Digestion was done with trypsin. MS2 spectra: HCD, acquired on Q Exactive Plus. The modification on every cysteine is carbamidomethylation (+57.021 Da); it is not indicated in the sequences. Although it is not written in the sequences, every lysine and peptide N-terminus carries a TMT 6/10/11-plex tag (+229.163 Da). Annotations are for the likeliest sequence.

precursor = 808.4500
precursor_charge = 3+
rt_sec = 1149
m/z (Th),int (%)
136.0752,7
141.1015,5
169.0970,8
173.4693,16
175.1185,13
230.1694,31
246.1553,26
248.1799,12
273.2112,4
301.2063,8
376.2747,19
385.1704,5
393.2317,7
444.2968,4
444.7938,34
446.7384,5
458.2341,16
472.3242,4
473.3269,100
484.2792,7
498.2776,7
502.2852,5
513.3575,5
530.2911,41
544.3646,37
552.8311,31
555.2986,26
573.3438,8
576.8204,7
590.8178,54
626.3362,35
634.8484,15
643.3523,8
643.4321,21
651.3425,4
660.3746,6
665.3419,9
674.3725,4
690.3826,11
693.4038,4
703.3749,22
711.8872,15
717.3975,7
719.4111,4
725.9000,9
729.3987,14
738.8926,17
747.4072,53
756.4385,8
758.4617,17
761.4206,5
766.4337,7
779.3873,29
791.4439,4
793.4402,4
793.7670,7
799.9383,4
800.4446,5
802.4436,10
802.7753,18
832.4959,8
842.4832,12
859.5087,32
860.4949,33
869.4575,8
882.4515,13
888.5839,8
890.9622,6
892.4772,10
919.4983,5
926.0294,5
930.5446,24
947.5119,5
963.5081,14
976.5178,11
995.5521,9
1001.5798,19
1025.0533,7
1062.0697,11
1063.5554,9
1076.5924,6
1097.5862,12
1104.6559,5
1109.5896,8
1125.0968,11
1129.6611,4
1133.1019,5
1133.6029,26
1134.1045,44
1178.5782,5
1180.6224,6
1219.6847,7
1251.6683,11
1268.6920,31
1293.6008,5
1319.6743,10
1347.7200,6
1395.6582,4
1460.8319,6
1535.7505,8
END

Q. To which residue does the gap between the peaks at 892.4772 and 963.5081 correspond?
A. The interval measures 71.0309 and matches alanine (A), residue mass 71.0371.

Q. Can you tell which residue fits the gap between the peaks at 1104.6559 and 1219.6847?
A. That is a gap of 115.0288, so it matches aspartate (D) (residue mass 115.0269).

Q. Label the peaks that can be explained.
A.
m/z 175.1185: y1+
m/z 888.5839: y6+
m/z 444.7938: y6++
m/z 1104.6559: y8+
m/z 552.8311: y8++
m/z 1219.6847: y9+
m/z 674.3725: y10++
m/z 1460.8319: y11+
m/z 766.4337: y12++
m/z 1062.0697: y18++
m/z 301.2063: b1+
m/z 502.2852: b4+
m/z 665.3419: b5+
m/z 779.3873: b6+
m/z 892.4772: b7+
m/z 963.5081: b8+
m/z 1076.5924: b9+
m/z 1319.6743: b11+
m/z 1535.7505: b13+
m/z 1025.0533: b16++
m/z 273.2112: a1+
m/z 802.4436: p-H2O+++
m/z 802.7753: p-NH3+++
m/z 136.0752: Y immonium
m/z 230.1694: cleaved tag

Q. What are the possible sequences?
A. AGGSYNLALQDTDKGVVTR
Match confidence: near certain

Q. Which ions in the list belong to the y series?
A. y1, y6, y8, y9, y10, y11, y12 and y18.

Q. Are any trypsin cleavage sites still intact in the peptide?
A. 1, after K14.

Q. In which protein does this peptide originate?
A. glutamate--tRNA ligase (CTHT_0024950, G0S5P0, Chaetomium thermophilum), residues 106 to 124.